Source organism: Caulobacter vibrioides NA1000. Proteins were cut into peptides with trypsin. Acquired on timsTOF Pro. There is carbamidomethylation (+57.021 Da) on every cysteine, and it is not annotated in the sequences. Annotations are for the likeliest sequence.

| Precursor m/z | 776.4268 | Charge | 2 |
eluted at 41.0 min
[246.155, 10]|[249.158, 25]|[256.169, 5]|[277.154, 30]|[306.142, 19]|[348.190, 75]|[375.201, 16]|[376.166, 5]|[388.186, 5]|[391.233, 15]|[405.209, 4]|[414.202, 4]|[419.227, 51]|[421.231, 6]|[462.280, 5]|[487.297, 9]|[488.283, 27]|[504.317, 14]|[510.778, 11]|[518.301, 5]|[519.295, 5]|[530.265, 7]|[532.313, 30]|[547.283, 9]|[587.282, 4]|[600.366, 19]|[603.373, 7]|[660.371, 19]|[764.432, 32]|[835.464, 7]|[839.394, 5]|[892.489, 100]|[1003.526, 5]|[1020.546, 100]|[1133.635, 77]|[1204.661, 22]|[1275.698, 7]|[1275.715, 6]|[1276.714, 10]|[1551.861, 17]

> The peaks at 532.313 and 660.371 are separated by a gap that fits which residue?
Delta = 128.058; match: glutamine (Q) (residue mass 128.059).

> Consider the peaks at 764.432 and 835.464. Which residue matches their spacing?
It works out to 71.032, which fits alanine (A) (residue mass 71.037).

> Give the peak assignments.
{"246.155": "y2+ +AR", "375.201": "y3+ +E", "488.283": "y4+ +L", "764.432": "y6+ +YL", "835.464": "y7+ +A", "892.489": "y8+ +G", "1020.546": "y9+ +Q", "510.778": "y9++", "1133.635": "y10+ +L", "1204.661": "y11+ +A", "1275.698": "y12+ +A", "277.154": "b2+ +IY", "348.190": "b3+ +A", "419.227": "b4+ +A", "532.313": "b5+ +L", "660.371": "b6+ +Q", "1003.526": "y9-NH3+", "249.158": "a2+", "391.233": "a4+", "504.317": "a5+", "1551.861": "precursor+", "306.142": "int YAA"}

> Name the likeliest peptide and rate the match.
IYAALQGAYLLEAR
Estimated confidence: 0.99
Not ruled out: n/a

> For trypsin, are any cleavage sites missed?
No missed sites.

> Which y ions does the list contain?
y2, y3, y4, y6, y7, y8, y9, y10, y11 and y12.

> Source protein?
Parvulin-like PPIase (CCNA_01971, A0A0H3C975), residues 184 to 197.